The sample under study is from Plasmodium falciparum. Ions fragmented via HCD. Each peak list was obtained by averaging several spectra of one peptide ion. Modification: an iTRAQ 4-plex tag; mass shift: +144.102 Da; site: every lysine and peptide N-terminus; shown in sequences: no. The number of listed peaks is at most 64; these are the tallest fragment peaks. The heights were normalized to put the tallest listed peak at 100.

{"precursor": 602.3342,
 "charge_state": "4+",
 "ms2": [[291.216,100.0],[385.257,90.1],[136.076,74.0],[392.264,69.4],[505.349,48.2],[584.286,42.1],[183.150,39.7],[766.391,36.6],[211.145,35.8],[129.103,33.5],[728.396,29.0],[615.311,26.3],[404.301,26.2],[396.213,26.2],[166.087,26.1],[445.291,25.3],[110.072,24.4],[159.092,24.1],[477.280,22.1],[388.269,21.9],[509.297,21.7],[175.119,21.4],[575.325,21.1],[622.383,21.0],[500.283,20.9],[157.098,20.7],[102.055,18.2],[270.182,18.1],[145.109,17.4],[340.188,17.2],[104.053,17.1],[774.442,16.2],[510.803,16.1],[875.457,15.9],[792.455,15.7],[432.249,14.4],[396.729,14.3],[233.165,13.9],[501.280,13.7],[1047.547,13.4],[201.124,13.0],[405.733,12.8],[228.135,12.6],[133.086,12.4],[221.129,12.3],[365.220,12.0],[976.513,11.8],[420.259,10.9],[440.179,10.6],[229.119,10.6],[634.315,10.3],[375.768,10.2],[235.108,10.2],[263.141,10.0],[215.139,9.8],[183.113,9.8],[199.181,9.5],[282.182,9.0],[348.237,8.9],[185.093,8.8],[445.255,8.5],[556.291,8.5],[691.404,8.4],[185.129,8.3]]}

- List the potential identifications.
  NHIISTPLEPLATFLDDPLR
P(correct): 99%

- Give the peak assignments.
  imm E = 102.055 | imm H = 110.072 | whole tag = 145.109 | y1 = 175.119 | int(PLA) = 282.182 | int(PLE) = 340.188 | y3 = 385.257 | b2 = 396.213 | b6-H2O^2+ = 396.729 | b6^2+ = 405.733 | b7-H2O^2+ = 445.255 | y4 = 500.283 | y4 M+1 = 501.280 | b3 = 509.297 | b8^2+ = 510.803 | b9^2+ = 575.325 | y5 = 615.311 | b4 = 622.383 | b5-H2O = 691.404 | y6 = 728.396 | b6-H2O = 792.455 | y7 = 875.457 | y8 = 976.513 | y9 = 1047.547

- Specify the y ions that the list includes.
  y1, y3, y4, y5, y6, y7, y8 and y9.

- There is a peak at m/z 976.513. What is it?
  mz=976.513; ion=y8; description=the last 8 residues (TFLDDPLR), charge 1+

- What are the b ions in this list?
  b2, b3, b4, b6, b8 and b9.